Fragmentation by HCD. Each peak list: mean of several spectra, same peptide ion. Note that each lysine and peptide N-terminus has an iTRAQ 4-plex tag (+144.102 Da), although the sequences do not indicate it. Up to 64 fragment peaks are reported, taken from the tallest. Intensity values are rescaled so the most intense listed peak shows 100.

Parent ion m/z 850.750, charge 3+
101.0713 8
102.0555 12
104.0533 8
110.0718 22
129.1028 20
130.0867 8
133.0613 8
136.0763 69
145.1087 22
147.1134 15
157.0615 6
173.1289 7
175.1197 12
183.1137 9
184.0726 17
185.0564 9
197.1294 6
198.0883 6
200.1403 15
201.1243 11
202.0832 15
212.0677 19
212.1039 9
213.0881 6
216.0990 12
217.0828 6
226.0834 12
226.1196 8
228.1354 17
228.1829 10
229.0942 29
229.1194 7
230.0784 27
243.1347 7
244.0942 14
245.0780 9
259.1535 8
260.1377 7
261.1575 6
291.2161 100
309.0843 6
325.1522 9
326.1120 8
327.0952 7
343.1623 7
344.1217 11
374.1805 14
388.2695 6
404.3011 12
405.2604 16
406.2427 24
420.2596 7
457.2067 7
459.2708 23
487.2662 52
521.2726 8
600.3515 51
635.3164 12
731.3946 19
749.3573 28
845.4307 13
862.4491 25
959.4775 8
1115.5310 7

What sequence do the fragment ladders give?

Since the precursor at m/z 850.750 has charge 3+, its neutral mass is 2549.228 Da.

The y ladder begins at 19.018 (water plus a proton) and is read from the C-terminus:
y1 291.2161: +272.1983 = K(+144.10)
y2 406.2427: +115.0266 = D
y3 521.2726: +115.0299 = D
y4 635.3164: +114.0438 = N
y5 749.3573: +114.0409 = N
y6 862.4491: +113.0918 = L/I
From: last y ion; to: whole peptide (MH+); difference: 1687.79 = a gap of unknown composition

Take a proton (1.007) as the start and read the b series from the N-terminus:
b1 260.1377: +259.1304 = D with the terminal +144.10
b2 374.1805: +114.0428 = N
b3 487.2662: +113.0857 = L/I
b4 600.3515: +113.0853 = L/I
b5 731.3946: +131.0431 = M
b6 845.4307: +114.0361 = N
b7 959.4775: +114.0468 = N

Across the two ladders, b 959.4775 to the complement of y 862.4491: 729.32 = a gap of unknown composition

Partial sequence: DNLLMNN<gap 729.32>LNNDDK. Mass does not tell L from I, so L stands for either.

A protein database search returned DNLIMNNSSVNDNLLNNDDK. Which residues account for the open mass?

SSVNDNL weighs 729.329, for the gap of 729.32.
Calculated mass 2549.227 Da; observed 2549.228 Da.

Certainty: very strong
Peak assignments:
y1 291.2161
y2 406.2427
y3 521.2726
y4 635.3164
y5 749.3573
y6 862.4491
b1 260.1377
b2 374.1805
b3 487.2662
b4 600.3515
b5 731.3946
b6 845.4307
b7 959.4775
b9-H2O 1115.5310
a3 459.2708
internal-NS-H2O 184.0726
internal-NL-CO 200.1403
internal-NS 202.0832
internal-NL 228.1354
internal-NN 229.0942
internal-ND 230.0784
internal-DNL 343.1623
internal-NDN 344.1217
internal-NDNL 457.2067
imm. M 104.0533
whole tag 145.1087